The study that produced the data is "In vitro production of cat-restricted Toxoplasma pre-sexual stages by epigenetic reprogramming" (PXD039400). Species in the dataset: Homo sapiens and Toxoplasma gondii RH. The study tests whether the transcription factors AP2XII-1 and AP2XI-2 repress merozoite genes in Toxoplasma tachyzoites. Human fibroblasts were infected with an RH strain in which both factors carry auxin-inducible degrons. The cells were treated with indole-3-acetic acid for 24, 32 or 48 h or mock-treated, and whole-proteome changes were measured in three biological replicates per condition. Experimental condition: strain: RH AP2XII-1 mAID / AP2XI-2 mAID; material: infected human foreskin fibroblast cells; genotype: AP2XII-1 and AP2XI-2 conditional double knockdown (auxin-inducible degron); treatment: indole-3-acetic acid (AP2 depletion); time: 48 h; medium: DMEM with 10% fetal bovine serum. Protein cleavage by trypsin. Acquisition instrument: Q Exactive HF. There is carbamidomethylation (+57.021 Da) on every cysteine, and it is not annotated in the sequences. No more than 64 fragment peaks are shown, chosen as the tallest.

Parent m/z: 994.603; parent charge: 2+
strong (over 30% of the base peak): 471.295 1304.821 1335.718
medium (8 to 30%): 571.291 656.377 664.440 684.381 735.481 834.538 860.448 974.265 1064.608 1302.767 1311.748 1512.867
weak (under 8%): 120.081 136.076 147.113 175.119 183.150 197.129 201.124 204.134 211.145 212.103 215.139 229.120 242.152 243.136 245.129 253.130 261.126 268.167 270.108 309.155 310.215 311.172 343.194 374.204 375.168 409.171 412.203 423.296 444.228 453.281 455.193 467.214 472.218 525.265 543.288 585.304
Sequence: VPNPYIPVLLLQAVPGLGK
ID confidence: 0.90
PTMs: none | Elemental formula: C96H158N22O23 | Calculated monoisotopic mass: 1987.1870 Da | Explained intensity: 40% | Cleavages seen: 7 of 18 | Protein match: Ribosomal protein L9, N-terminal domain protein (BN1205_031030, B9QN78) | Precursor neutral mass: 1987.191 Da | Order taken from the database: V1-P2, P4-Y5, P7-V14, P15-L17
Labelled peaks: 136.076 imm Y, 147.113 y1, 197.129 b2, 204.134 y2, 268.167 int AVP, 309.155 int PNP, 310.215 int IPV, 311.172 b3, 375.168 int NPY, 423.296 int IPVL, 471.295 y5, 472.218 int PNPY, 571.291 b5, 585.304 int PNPYI, 656.377 a6, 664.440 int PVLLLQ, 684.381 b6, 1304.821 y13